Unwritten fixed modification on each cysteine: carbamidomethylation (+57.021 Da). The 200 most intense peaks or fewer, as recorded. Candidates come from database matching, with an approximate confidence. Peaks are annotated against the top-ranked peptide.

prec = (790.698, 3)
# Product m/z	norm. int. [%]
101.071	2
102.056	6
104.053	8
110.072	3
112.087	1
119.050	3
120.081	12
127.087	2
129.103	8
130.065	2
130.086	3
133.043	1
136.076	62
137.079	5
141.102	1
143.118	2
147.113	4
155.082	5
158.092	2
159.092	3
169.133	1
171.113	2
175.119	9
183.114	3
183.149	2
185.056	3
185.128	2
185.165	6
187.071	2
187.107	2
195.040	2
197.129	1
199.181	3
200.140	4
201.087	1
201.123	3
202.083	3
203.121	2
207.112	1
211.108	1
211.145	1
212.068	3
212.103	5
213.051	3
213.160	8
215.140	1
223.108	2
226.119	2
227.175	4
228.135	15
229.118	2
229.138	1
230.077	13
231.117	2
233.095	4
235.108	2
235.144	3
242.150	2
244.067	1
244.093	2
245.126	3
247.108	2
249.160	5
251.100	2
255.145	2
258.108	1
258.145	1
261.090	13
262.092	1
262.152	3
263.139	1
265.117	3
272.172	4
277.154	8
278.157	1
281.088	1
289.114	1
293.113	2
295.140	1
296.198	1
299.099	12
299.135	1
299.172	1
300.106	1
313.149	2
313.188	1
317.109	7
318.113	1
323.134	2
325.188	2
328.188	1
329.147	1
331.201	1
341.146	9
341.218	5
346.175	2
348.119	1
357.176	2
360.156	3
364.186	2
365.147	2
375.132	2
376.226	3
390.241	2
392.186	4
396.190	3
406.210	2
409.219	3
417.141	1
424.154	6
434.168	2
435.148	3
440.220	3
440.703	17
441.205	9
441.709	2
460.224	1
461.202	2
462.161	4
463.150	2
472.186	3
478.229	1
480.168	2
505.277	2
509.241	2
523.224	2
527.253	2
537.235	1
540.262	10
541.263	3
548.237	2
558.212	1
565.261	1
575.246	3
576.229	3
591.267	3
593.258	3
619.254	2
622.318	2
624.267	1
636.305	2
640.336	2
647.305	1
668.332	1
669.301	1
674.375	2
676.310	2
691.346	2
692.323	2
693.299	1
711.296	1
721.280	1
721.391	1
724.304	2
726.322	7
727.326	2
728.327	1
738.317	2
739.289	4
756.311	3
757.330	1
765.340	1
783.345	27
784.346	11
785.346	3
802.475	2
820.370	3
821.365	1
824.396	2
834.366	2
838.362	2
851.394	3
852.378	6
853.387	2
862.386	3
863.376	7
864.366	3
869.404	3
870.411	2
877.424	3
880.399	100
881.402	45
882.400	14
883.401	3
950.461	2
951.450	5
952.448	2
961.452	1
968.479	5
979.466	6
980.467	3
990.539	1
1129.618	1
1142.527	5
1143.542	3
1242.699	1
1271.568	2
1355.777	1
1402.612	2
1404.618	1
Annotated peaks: 102.056 [imm E], 104.053 [imm M], 112.087 [imm R-NH3], 120.081 [imm F], 127.087 [int. PG-CO], 136.076 [imm Y], 137.079 [imm Y+i], 155.082 [int. PG], 158.092 [y1-NH3], 169.133 [int. VP-CO], 175.119 [y1], 185.165 [int. LV-CO], 187.071 [int. GE], 197.129 [int. VP], 202.083 [a2], 203.121 [int. VM-CO], 207.112 [int. FS-CO], 212.068 [b2-H2O], 212.103 [int. PGG], 213.051 [b2-NH3], 213.160 [int. LV], 223.108 [int. SY-CO], 230.077 [b2], 231.117 [int. VM], 233.095 [int. ME-CO], 235.108 [int. FS], 235.144 [int. YV-CO], 244.093 [int. GGE], 245.126 [y2-NH3], 249.160 [int. YL-CO], 251.100 [int. SY], 261.090 [int. ME], 262.092 [int. ME+i], 262.152 [y2], 263.139 [int. YV], 265.117 [int. EY-CO], 277.154 [int. YL], 278.157 [int. YL+i], 289.114 [a3], 293.113 [int. EY], 299.099 [b3-H2O], 300.106 [b3-H2O+i], 317.109 [b3], 318.113 [int. GEM], 341.146 [int. PGGE], 346.175 [int. SYL-H2O], 360.156 [int. VME], 364.186 [int. SYL], 365.147 [int. NSY], 375.132 [int. GGEM], 376.226 [int. YLV], 390.241 [int. LYL], 392.186 [y3-NH3], 409.219 [y3], 424.154 [int. MEY], 440.220 [int. YLY], 440.703 [y8^2], 441.205 [y8^2+i], 441.709 [y8^2+2i], 462.161 [b4-H2O], 463.150 [b4-NH3], 472.186 [int. PGGEM], 478.229 [int. NSYL], 480.168 [b4], 523.224 [int. VMEY], 527.253 [int. SYLY], 540.262 [y4], 541.263 [y4+i], 565.261 [a5], 575.246 [b5-H2O], 576.229 [b5-NH3], 593.258 [b5], 619.254 [int. PGGEMF], 669.301 [y5], 693.299 [y12-NH3^2], 726.322 [y6], 727.326 [y6+i], 728.327 [a6], 738.317 [b6-H2O], 739.289 [b6-NH3], 756.311 [b6], 765.340 [y7-H2O], 783.345 [y7], 784.346 [y7+i], 785.346 [y7+2i], 851.394 [b7-H2O], 852.378 [b7-NH3], 853.387 [b7-NH3+i], 862.386 [y8-H2O], 863.376 [y8-NH3], 869.404 [b7], 870.411 [b7+i], 880.399 [y8], 881.402 [y8+i], 882.400 [y8+2i], 883.401 [y8+3i], 950.461 [b8-H2O], 951.450 [b8-NH3], 952.448 [b8-NH3+i], 961.452 [y9-H2O], 968.479 [b8], 979.466 [y9], 980.467 [y9+i], 1142.527 [y10], 1271.568 [y11], 1402.612 [y12]
Matches:
1. DNSYLYLVMEYVPGGEMFSR (confidence 0.99)
PTMs: none
Calculated mass: 2369.0708 Da
Intensity explained: 76%
Bonds covered: 18 of 19
Protein: cAMP-dependent protein kinase catalytic subunit gamma (PRKACG, P22612)
Neutral mass: 2369.072 Da

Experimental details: The specimen is from Homo sapiens. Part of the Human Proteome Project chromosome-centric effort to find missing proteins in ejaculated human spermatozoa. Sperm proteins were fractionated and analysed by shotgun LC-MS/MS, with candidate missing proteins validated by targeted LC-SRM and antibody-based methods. Experimental condition: material: ejaculated spermatozoa. The sample was digested using trypsin. The experiment used HCD for fragmentation.